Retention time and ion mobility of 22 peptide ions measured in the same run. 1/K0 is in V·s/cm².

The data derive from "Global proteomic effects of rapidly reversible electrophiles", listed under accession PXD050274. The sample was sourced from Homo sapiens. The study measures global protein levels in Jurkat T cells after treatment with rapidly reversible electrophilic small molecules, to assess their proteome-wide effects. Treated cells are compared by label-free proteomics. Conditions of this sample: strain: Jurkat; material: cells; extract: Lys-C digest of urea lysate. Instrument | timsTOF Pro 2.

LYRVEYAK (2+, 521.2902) RT 20.7 min; 1/K0 = 0.876
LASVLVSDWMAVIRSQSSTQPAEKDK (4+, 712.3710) RT 44.1 min; 1/K0 = 0.920
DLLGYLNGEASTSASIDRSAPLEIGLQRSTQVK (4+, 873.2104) RT 42.0 min; 1/K0 = 1.075
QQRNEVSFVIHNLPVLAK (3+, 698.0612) RT 37.5 min; 1/K0 = 0.971
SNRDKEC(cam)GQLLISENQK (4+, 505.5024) RT 20.8 min; 1/K0 = 0.793
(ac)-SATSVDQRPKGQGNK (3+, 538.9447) RT 14.3 min; 1/K0 = 0.759
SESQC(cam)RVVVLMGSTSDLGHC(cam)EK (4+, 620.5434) RT 28.8 min; 1/K0 = 0.897
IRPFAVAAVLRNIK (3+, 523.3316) RT 36.2 min; 1/K0 = 0.841
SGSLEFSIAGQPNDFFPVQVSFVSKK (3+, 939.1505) RT 45.7 min; 1/K0 = 1.085
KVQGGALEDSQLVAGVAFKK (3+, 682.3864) RT 30.7 min; 1/K0 = 0.941
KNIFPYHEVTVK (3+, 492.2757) RT 25.7 min; 1/K0 = 0.810
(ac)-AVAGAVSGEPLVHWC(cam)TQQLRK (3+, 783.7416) RT 36.7 min; 1/K0 = 0.967
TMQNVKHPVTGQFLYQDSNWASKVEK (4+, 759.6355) RT 29.9 min; 1/K0 = 1.019
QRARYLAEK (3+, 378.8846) RT 13.0 min; 1/K0 = 0.713
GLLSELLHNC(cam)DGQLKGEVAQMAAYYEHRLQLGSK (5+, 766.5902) RT 47.5 min; 1/K0 = 0.937
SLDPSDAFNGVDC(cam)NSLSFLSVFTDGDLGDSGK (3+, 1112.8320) RT 54.5 min; 1/K0 = 1.056
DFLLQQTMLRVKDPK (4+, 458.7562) RT 35.0 min; 1/K0 = 0.735
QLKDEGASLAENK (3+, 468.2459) RT 19.3 min; 1/K0 = 0.738
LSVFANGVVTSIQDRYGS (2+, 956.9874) RT 40.0 min; 1/K0 = 1.116
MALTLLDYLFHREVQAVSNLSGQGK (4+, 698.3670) RT 51.7 min; 1/K0 = 0.872
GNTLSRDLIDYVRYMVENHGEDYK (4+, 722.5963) RT 45.4 min; 1/K0 = 0.863
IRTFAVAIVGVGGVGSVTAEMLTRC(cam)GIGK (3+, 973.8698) RT 44.6 min; 1/K0 = 1.234